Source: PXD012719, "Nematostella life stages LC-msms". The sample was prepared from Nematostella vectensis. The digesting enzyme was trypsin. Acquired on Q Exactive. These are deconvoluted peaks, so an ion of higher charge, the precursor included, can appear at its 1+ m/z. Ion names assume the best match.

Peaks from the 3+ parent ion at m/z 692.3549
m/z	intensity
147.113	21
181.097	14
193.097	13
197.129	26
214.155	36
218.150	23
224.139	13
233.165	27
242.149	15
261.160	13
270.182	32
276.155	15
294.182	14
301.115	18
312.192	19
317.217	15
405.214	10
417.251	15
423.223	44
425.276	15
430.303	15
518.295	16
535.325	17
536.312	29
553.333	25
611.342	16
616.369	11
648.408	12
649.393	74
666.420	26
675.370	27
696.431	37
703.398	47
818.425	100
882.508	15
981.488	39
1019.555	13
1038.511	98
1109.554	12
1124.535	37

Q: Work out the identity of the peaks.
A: 147.113 y1 | 218.150 y2 | 317.217 y3 | 430.303 y4 | 616.369 y6 | 703.398 y7 | 818.425 y8 | 981.488 y9 | 1038.511 y10 | 1109.554 y11 | 242.149 b2 | 553.333 b5 | 666.420 b6 | 224.139 b2-H2O | 423.223 b4-NH3 | 535.325 b5-H2O | 536.312 b5-NH3 | 648.408 b6-H2O | 649.393 b6-NH3 | 1019.555 b10-H2O | 214.155 a2 | 294.182 int LPT-H2O | 301.115 int ADN | 312.192 int LPT | 425.276 int LPTI | 611.342 int PTIIAD

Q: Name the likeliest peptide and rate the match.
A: {"QLPTIIADNAGYDSADLVAK": "90%"}

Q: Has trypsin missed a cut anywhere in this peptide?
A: The peptide contains none.

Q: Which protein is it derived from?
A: T-complex protein 1 subunit beta (NEMVEDRAFT_v1g191440, A7SMT1), residues 443 to 462; it is shared, with other genes numbering 2.

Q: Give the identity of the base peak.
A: You are looking at y8 at m/z 818.425, which corresponds to the last 8 residues (DSADLVAK), charge 1+.

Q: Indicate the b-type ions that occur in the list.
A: b2, b5 and b6.